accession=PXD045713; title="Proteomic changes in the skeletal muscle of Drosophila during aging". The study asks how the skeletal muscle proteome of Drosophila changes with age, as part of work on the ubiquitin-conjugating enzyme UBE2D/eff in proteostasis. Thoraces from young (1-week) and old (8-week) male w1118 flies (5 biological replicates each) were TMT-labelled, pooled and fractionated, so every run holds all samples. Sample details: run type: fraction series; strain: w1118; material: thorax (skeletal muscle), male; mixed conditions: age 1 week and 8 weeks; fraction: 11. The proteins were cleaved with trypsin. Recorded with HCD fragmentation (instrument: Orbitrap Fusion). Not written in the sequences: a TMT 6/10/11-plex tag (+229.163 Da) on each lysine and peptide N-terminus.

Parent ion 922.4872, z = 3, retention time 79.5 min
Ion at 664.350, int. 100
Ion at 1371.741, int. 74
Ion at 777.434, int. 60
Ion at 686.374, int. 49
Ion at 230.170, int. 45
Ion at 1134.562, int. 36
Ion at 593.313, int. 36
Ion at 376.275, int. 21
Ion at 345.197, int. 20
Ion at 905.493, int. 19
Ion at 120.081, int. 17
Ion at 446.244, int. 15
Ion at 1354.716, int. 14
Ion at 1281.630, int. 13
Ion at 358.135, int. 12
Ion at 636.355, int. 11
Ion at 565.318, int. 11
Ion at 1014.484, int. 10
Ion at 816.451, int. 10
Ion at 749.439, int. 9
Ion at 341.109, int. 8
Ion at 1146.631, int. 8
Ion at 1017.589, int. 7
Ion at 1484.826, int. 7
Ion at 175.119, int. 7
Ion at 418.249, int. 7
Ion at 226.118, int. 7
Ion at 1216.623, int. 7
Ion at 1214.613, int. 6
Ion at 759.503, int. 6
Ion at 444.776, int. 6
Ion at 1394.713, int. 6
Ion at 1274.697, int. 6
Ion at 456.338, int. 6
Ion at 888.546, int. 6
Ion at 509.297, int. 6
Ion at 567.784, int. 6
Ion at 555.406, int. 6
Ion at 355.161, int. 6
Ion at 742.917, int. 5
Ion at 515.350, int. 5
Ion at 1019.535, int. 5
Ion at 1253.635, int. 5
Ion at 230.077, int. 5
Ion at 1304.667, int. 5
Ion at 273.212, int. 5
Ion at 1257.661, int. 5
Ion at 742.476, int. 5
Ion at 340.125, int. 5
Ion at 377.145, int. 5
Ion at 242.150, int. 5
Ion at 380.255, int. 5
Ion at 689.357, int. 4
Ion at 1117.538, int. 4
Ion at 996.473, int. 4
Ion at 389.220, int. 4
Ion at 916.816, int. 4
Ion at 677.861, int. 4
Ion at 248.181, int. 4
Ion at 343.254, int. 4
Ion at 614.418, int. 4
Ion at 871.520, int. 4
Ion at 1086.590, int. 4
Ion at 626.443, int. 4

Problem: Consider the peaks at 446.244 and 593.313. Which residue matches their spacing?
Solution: The step is 147.069; phenylalanine (F) has residue mass 147.068 and matches it.

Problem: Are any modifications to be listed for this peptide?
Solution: No, nothing to report.

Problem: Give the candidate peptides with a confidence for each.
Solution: DTFAIQNDFLPQEEEQVRK (0.99)

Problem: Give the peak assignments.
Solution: {"120.081": "imm. F", "226.118": "internal PQ", "230.077": "internal ND", "230.170": "tag ion", "242.150": "internal IQ", "345.197": "b1", "355.161": "internal PQE", "358.135": "internal QND", "376.275": "y1", "377.145": "internal NDF", "380.255": "y4++", "418.249": "a2", "444.776": "y5++", "446.244": "b2", "509.297": "y6++", "515.350": "y2-NH3", "565.318": "a3", "593.313": "b3", "614.418": "y3-NH3", "636.355": "a4", "664.350": "b4", "677.861": "y9-NH3++", "686.374": "y9++", "742.476": "y4-NH3", "742.917": "y10++", "749.439": "a5", "759.503": "y4", "777.434": "b5", "816.451": "y11++", "871.520": "y5-NH3", "888.546": "y5", "905.493": "b6", "916.816": "precursor-NH3+++", "1017.589": "y6", "1019.535": "b7", "1117.538": "b8-NH3", "1134.562": "b8", "1146.631": "y7", "1253.635": "a9", "1257.661": "y8-NH3", "1274.697": "y8", "1281.630": "b9", "1354.716": "y9-NH3", "1371.741": "y9", "1394.713": "b10", "1484.826": "y10"}